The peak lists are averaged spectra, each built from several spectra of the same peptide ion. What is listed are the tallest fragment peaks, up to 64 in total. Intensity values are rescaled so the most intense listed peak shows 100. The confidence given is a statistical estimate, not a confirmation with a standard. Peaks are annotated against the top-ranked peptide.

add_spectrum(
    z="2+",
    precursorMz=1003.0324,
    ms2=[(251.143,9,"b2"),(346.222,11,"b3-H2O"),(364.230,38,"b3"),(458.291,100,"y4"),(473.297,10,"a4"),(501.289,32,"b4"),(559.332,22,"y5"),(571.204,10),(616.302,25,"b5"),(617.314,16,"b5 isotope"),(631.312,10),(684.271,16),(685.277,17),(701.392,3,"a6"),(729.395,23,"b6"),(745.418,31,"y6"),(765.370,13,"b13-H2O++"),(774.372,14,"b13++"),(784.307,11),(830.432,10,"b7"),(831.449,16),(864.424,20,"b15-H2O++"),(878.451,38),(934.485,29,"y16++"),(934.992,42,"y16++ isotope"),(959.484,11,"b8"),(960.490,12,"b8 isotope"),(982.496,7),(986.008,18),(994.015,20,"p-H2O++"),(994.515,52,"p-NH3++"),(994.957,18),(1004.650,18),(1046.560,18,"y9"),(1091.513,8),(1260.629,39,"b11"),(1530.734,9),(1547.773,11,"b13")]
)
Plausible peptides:
* HLLHDLTEMGIWTPTLK [near certain, 99%]
Modifications: none
Molecular formula: C92H145N23O25S
Monoisotopic mass: 2004.0503 Da
Intensity explained: 76%
Cleavages seen: 11 of 16

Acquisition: Sample: Zea mays. These are CID spectra.